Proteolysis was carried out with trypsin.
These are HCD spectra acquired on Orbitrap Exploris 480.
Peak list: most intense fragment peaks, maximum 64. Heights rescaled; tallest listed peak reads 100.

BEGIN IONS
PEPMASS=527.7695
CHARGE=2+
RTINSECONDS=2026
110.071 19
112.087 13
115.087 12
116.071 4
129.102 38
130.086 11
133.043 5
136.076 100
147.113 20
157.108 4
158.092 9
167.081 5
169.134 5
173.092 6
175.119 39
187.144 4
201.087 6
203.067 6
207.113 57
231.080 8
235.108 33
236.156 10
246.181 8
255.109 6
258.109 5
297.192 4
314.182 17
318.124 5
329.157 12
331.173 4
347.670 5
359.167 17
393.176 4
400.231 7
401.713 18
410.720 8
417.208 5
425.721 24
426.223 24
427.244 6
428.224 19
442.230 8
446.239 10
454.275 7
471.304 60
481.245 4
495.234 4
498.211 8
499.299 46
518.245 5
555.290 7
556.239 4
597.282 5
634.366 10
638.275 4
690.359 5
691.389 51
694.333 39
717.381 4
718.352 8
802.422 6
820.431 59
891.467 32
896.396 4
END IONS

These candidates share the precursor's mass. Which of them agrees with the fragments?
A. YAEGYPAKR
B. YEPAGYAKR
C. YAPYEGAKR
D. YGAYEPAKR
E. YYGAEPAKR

A

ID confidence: firm, 99%
Peak assignments: y1 (175.119); y4 (471.304); y4++ (236.156); y5 (634.366); y6 (691.389); y7 (820.431); y7++ (410.720); y8 (891.467); y8++ (446.239); b2 (235.108); y1-H2O (157.108); y1-NH3 (158.092); y4-NH3 (454.275); y7-H2O (802.422); y7-H2O++ (401.713); a2 (207.113); internal AE-CO (173.092); internal AE (201.087); internal AEG (258.109); internal PAK (297.192); immonium R-NH3 (112.087); immonium Y (136.076)